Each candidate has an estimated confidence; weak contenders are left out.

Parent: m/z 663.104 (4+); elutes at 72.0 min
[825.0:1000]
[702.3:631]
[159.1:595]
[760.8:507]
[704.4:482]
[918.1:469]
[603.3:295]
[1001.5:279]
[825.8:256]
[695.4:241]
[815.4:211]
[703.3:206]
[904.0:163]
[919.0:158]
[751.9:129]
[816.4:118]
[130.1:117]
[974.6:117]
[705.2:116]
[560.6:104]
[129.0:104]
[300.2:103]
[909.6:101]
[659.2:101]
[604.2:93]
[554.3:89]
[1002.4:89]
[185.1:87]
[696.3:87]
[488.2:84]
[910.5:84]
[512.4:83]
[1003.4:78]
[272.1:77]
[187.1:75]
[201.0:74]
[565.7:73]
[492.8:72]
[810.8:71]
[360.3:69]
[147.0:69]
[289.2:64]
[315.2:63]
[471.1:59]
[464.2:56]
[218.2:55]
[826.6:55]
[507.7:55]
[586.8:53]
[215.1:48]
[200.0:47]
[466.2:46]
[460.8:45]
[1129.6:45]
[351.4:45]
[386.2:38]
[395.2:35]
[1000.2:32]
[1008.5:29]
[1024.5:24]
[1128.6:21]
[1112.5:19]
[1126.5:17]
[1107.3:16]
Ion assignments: b14^2+ = 825.0 | y7 = 702.3 | imm. W = 159.1 | b13^2+ = 760.8 | b12^2+ = 704.4 | b15^2+ = 918.1 | y6 = 603.3 | y9 = 1001.5 | b12-H2O^2+ = 695.4 | y8 = 815.4 | y7 iso1 = 703.3 | b13-H2O^2+ = 751.9 | y8 iso1 = 816.4 | y1-NH3 = 130.1 | b16^2+ = 974.6 | b9^2+ = 560.6 | y1-H2O = 129.0 | y6 iso1 = 604.2 | y9 iso1 = 1002.4 | y5 = 488.2 | y3-NH3 = 272.1 | y2-NH3 = 201.0 | y4 = 360.3 | y1 = 147.0 | y3 = 289.2 | y5-NH3 = 471.1 | y2 = 218.2 | y2-H2O = 200.0 | y10 = 1129.6 | b3 = 395.2
Putative peptide: THRPFPRLDEGTIQWIVDQAAAK
Conf.: 0.99
Other contenders: -
Modified residues: none
Calculated monoisotopic mass: 2648.3823 Da
Share of listed intensity explained: 72%
Bonds covered: 13 of 22
Protein's organism: Mus musculus
Residues the ladder does not order: T1-R3, P4-D9, E10-T12

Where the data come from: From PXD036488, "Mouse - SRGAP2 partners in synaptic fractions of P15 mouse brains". In terms of species, the sample is from Mus musculus. Conditions of this sample: strain: Swiss; material: brain synaptic membrane fraction; time: postnatal day 15; extract: co-immunoprecipitation, on-bead tryptic digest. The proteins had been digested by trypsin. Acquired on Orbitrap Fusion with HCD. The fragment scans are low resolution (about ±0.5 m/z).